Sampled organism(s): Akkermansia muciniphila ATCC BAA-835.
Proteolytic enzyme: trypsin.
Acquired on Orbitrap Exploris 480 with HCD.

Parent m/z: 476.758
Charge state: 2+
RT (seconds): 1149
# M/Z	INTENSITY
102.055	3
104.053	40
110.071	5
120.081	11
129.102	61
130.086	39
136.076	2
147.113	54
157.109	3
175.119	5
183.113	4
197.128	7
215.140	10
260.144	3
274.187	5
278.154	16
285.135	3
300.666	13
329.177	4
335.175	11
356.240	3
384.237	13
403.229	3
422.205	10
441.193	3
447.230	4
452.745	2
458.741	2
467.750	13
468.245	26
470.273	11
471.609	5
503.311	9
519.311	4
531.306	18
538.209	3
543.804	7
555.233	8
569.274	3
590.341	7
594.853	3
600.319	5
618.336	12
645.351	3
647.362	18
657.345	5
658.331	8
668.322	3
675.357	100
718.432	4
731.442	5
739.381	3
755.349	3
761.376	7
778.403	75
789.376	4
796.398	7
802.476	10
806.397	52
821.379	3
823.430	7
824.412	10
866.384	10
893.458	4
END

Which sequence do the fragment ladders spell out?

The precursor m/z of 476.758 at charge 2+ translates to a neutral mass of 951.501 Da.

From the C-terminus, the y series, with water plus one proton (19.018) as its origin:
y1 147.113: +128.095 = K
y2 278.154: +131.041 = M
y3 335.175: +57.021 = G
y4 422.205: +87.030 = S
y5 569.274: +147.069 = F
y7 739.381: +170.107 = a gap (could be A + V, or G + L/I, in either order)
y8 796.398: +57.017 = G
Remainder from the last y ion to MH+: 156.11 = R

For the b series, read from the N-terminus and start from a proton (1.007):
b ion 384.237: +383.230 = a stretch that the mass alone does not identify
b ion 531.306: +147.069 = F
b ion 618.336: +87.030 = S
b ion 675.357: +57.021 = G
b ion 806.397: +131.040 = M
Gap between the last b ion and the whole peptide (MH+, less water): 128.10 = K

What the steps support is RG[170.107 Da]FSGMK; they leave the rest open.

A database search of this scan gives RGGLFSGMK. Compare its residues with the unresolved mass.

GL weighs 170.106, for the gap of 170.107.
Peptide mass: 951.496 Da (calculated).

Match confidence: firm, 99%
Interpreted peaks:
104.053: Imm-M
120.081: Imm-F
129.102: y1-H2O
130.086: y1-NH3
147.113: y1
260.144: y2-H2O
278.154: y2
300.666: b6-H2O 2+
329.177: b7-H2O 2+
335.175: y3
356.240: a4
384.237: b4
422.205: y4
467.750: prec-H2O 2+
468.245: prec-NH3 2+
503.311: a5
531.306: b5
569.274: y5
590.341: a6
618.336: b6
647.362: a7
657.345: b7-H2O
658.331: b7-NH3
675.357: b7
739.381: y7
778.403: a8
789.376: b8-NH3
796.398: y8
806.397: b8